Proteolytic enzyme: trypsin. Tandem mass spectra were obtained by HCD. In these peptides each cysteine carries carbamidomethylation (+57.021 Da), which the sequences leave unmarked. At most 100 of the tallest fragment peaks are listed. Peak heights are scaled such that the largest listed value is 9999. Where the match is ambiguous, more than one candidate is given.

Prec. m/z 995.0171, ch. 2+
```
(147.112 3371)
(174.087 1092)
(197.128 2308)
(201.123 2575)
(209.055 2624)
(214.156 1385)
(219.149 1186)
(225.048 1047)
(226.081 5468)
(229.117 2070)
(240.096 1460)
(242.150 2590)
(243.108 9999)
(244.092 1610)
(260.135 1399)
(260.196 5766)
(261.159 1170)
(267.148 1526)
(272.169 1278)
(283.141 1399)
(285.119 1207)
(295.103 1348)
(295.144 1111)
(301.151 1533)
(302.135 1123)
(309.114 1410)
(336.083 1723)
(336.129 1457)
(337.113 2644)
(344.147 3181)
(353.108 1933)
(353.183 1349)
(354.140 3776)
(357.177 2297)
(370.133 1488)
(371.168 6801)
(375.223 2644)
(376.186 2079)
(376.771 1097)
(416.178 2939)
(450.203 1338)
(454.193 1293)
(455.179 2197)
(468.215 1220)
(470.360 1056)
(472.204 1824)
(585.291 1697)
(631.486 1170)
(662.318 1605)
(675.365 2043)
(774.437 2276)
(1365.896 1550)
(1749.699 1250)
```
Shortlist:
1. NQQLQDLDIFVNSVDIK | 45%
2. NQQLQDLDLFVNSVDLK | 45%
The sequence fits with Ile and with Leu.
Measured neutral mass: 1988.020 Da
Annotation for the first candidate: [(147.112, "y(1)"), (226.081, "b(2)-NH3"), (243.108, "b(2)"), (260.196, "y(2)"), (283.141, "VNS-H2O internal"), (301.151, "VNS internal"), (302.135, "SVD internal"), (344.147, "DLD internal"), (354.140, "b(3)-NH3"), (357.177, "LQD internal"), (371.168, "b(3)"), (375.223, "y(3)"), (376.186, "DIF internal"), (416.178, "NSVD internal"), (472.204, "QDLD internal"), (675.365, "y(6)"), (774.437, "y(7)")]